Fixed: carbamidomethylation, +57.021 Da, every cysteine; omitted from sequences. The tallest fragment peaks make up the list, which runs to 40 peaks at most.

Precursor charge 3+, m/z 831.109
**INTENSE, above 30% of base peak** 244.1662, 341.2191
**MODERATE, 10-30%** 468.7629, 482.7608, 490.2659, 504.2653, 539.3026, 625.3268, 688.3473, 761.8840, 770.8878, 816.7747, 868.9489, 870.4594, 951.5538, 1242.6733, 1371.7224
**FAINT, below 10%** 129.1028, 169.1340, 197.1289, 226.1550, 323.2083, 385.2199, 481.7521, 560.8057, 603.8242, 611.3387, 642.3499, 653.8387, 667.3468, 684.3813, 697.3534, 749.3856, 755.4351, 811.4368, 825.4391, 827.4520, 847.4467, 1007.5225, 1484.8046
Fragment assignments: y2 +PK = 244.1662, y3 +P = 341.2191, y6 +ATE = 642.3499, y7 +L = 755.4351, y9 +PV = 951.5538, y12 +GSF = 1242.6733, y13 +E = 1371.7224, y14 +L = 1484.8046, y15^2 +H = 811.4368, b3 +LRD = 385.2199, b5 +K[+43.0058]Q = 684.3813, b6 +W = 870.4594, b7 +H = 1007.5225, b7^2 = 504.2653, b8^2 +L = 560.8057, b9^2 +E = 625.3268, b10^2 +G = 653.8387, b11^2 +S = 697.3534, b12^2 +F = 770.8878, b14^2 +PV = 868.9489, y1-18 = 129.1028, y2-18 = 226.1550, y3-18 = 323.2083, b11-18^2 = 688.3473, b12-18^2 = 761.8840, parent-17^3 = 825.4391, PV-28 internal = 169.1340, PV internal = 197.1289, PVLATE internal = 611.3387
Call: LRDK[+43.0058]QWHLEGSFPVLATEPPK, probability 0.85
Modifications: carbamylation on K4
Molecular formula: C114H175N31O32
Explained intensity: 78%
Bond coverage: 13 of 20
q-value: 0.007
Observed mass: 2490.305 Da

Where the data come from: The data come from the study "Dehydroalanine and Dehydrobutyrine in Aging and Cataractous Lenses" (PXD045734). Taxonomy: Homo sapiens. Sample details: material: lens fiber cells; extract: urea-insoluble fraction. The enzyme used for digestion was trypsin. Fragment spectra were generated by HCD and measured on Q Exactive.